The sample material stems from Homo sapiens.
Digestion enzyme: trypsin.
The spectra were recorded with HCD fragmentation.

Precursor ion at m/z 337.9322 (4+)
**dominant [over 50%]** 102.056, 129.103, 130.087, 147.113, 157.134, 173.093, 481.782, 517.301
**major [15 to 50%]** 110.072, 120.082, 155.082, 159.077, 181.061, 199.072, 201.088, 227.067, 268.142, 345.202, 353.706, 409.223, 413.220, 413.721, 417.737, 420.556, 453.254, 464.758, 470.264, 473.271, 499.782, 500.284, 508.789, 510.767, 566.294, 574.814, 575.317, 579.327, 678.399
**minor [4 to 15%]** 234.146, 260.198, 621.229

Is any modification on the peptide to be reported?
None to report.

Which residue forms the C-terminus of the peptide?
Lysine (K)

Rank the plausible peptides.
AEDAQRVFREK
ID confidence: 0.99

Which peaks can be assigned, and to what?
ion	m/z
y1 +K	147.113
y4 +FRE	579.327
y5 +V	678.399
y7++ +QR	481.782
y8++ +A	517.301
y8+++	345.202
y9++ +D	574.814
b2 +AE	201.088
y1-H2O	129.103
y1-NH3	130.087
y7-NH3++	473.271
y8-NH3++	508.789
a2	173.093
Imm-E	102.056
Imm-F	120.082
y9++ isotope	575.317

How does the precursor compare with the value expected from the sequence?
Referenced to the computed m/z of 337.9297, the error is +7.5 ppm.

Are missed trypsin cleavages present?
Cleavage was missed after R6 and R9, for a total of 2.